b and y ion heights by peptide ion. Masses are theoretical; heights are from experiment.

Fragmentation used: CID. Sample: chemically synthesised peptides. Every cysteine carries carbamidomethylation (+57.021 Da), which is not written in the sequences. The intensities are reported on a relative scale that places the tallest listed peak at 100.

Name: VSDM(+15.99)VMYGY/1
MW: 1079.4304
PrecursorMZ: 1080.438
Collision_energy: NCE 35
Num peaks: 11
402.166 1 y3
449.170 10 b4
533.206 2 y4
548.238 15 b5
632.275 2 y5
679.279 48 b6
779.310 5 y6
842.342 100 b7
894.337 4 y7
899.364 50 b8
981.369 1 y8

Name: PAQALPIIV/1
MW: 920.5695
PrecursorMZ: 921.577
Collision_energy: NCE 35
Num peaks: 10
297.156 18 b3
368.193 22 b4
441.307 30 y4
481.277 95 b5
554.391 6 y5
578.330 9 b6
625.428 1 y6
691.414 42 b7
753.487 2 y7
804.498 100 b8

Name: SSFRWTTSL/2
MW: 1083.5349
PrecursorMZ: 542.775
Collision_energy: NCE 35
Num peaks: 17
175.071 4 b2
219.134 50 y2
320.182 30 y3
383.188 2 b6^2
421.229 9 y4
433.711 5 b7^2
455.743 14 y7^2
477.227 57 b8^2
478.241 34 b4
499.259 5 y8^2
607.309 18 y5
664.320 21 b5
763.410 12 y6
765.368 79 b6
866.416 100 b7
910.478 21 y7
953.448 31 b8

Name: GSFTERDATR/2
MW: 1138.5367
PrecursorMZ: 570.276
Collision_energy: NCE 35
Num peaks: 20
175.119 14 y1
276.167 4 y2
309.670 32 y5^2
347.204 76 y3
374.191 2 y6^2
393.177 2 b4
424.715 5 y7^2
462.231 16 y4
483.220 1 b9^2
498.249 10 y8^2
522.219 7 b5
541.765 5 y9^2
618.332 4 y5
678.321 9 b6
747.374 1 y6
793.348 100 b7
848.422 2 y7
864.385 8 b8
965.432 22 b9
995.490 1 y8

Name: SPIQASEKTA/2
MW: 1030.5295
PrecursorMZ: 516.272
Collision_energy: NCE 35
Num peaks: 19
185.092 8 b2
191.103 22 y2
298.176 18 b3
319.198 8 y3
421.224 12 b8^2
424.230 32 y8^2
426.235 24 b4
448.240 16 y4
471.748 100 b9^2
472.756 38 y9^2
497.272 28 b5
535.272 28 y5
584.304 8 b6
606.309 52 y6
713.346 20 b7
734.368 34 y7
841.441 70 b8
847.452 16 y8
942.489 2 b9

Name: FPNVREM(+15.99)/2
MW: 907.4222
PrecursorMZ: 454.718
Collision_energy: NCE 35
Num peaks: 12
166.053 6 y1
245.128 9 b2
295.096 2 y2
332.658 3 y5^2
359.171 3 b3
372.195 6 b6^2
381.184 100 y6^2
550.265 6 y4
614.341 3 b5
664.308 32 y5
743.383 8 b6
761.361 8 y6

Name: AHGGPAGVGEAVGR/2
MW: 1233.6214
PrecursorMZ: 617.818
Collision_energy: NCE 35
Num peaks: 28
175.119 4 y1
209.103 21 b2
232.140 4 y2
266.125 6 b3
323.146 6 b4
402.246 10 y4
417.199 4 b10^2
456.749 4 y10^2
485.259 2 y11^2
491.236 4 b6
502.251 6 b12^2
513.770 4 y12^2
531.289 12 y5
548.258 6 b7
582.299 35 y13^2
588.310 29 y6
647.326 15 b8
687.378 8 y7
704.347 6 b9
744.400 13 y8
815.437 2 y9
833.390 8 b10
904.427 4 b11
912.490 23 y10
969.511 21 y11
1003.496 6 b12
1026.533 100 y12
1060.517 2 b13

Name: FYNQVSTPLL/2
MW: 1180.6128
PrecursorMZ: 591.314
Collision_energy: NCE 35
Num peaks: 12
245.186 8 y2
342.239 46 y3
425.182 4 b3
443.286 100 y4
530.318 56 y5
553.241 13 b4
629.387 12 y6
652.309 71 b5
739.341 81 b6
840.389 23 b7
937.441 6 b8
1050.526 8 b9

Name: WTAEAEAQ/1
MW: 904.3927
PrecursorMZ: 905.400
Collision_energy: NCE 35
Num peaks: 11
288.134 2 b2
347.156 1 y3
359.171 2 b3
418.193 4 y4
488.214 10 b4
547.236 5 y5
559.251 21 b5
618.273 15 y6
688.294 52 b6
719.321 1 y7
759.331 100 b7

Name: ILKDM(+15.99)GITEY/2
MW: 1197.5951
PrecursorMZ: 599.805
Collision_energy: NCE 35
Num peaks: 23
182.081 26 y1
227.175 20 b2
311.124 12 y2
337.681 2 b6^2
355.270 6 b3
394.223 10 b7^2
412.171 36 y3
444.747 5 b8^2
470.297 17 b4
486.721 29 y8^2
509.268 60 b9^2
525.255 6 y4
543.263 11 y9^2
582.277 55 y5
617.333 14 b5
674.354 7 b6
729.312 7 y6
787.438 100 b7
844.339 17 y7
888.486 46 b8
972.434 100 y8
1017.529 39 b9
1085.518 8 y9

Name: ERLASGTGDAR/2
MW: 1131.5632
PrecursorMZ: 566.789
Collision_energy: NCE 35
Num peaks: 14
175.119 3 y1
246.156 62 y2
286.151 2 b2
418.204 2 y4
444.215 1 b9^2
470.272 1 b4
502.268 17 y10^2
519.252 2 y5
557.304 20 b5
663.306 3 y7
734.343 2 y8
847.427 4 y9
887.422 100 b9
958.459 2 b10

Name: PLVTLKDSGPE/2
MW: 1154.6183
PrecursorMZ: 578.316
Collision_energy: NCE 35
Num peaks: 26
211.144 35 b2
245.113 19 y2
302.135 6 y3
310.213 22 b3
326.723 2 b6^2
373.190 3 y7^2
384.237 4 b7^2
389.167 6 y4
411.260 16 b4
423.714 3 y8^2
427.753 3 b8^2
456.263 12 b9^2
473.248 6 y9^2
504.194 34 y5
524.344 19 b5
529.790 17 y10^2
632.289 45 y6
652.439 16 b6
745.373 50 y7
767.466 11 b7
846.420 100 y8
854.498 8 b8
911.520 17 b9
945.489 97 y9
1008.572 5 b10
1058.573 9 y10

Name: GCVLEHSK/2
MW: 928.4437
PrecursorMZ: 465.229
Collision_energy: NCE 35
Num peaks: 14
147.113 3 y1
218.059 39 b2
234.145 11 y2
317.128 27 b3
356.703 6 y6^2
371.204 19 y3
430.212 8 b4
436.718 19 y7^2
500.246 34 y4
559.254 4 b5
613.330 100 y5
696.313 14 b6
712.399 83 y6
783.345 9 b7

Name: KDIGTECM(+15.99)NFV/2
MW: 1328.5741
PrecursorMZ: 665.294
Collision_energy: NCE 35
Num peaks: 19
244.129 2 b2
265.155 4 y2
357.213 6 b3
379.198 2 y3
414.235 3 b4
515.282 12 b5
526.233 2 y4
533.221 5 b9^2
606.755 100 b10^2
644.325 15 b6
686.264 10 y5
804.356 4 b7
815.306 7 y6
916.354 3 y7
951.391 7 b8
973.375 8 y8
1065.434 9 b9
1086.459 3 y9
1212.502 2 b10